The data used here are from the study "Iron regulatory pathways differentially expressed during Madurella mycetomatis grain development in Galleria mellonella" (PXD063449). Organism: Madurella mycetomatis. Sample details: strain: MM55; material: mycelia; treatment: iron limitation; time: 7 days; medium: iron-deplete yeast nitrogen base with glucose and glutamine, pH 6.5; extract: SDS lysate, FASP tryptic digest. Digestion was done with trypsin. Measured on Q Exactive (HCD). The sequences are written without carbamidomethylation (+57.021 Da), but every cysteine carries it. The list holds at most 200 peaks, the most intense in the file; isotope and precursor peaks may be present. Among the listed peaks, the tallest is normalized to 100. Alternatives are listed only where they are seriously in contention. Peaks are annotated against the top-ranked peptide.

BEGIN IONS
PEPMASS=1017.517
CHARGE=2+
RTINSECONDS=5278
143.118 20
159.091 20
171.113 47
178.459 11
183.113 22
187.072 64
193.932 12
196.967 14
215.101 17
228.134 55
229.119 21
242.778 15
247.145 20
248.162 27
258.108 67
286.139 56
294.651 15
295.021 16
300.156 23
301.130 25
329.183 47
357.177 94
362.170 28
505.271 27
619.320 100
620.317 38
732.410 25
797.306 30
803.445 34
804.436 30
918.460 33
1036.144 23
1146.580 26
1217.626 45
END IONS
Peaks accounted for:
| m/z | ion |
|---|---|
| 248.162 | y2+ +TK |
| 505.271 | y4+ +WA |
| 619.320 | y6+ +GG |
| 732.410 | y7+ +I |
| 803.445 | y8+ +A |
| 918.460 | y9+ +D |
| 1146.580 | y11+ +DL |
| 1217.626 | y12+ +A |
| 171.113 | b2+ +VA |
| 228.134 | b3+ +G |
| 357.177 | b4+ +E |
| 143.118 | a2+ |
| 329.183 | a4+ |
| 187.072 | internal GE |
| 215.101 | internal DV |
| 229.119 | internal EV |
| 247.145 | internal VF |
| 258.108 | internal AGE |
| 286.139 | internal GEV |
| 300.156 | internal ADL |
| 301.130 | internal GGW |
| 362.170 | internal VFD |
| 159.091 | W immonium |
Likeliest peptide: VAGEVFDVADLDAIGGWATK (confidence 0.99)
Modifications: none
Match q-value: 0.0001
Source protein: Oxidoreductase DltE (MMYC01_208443, A0A175VZB4)
Observed mass: 2033.019 Da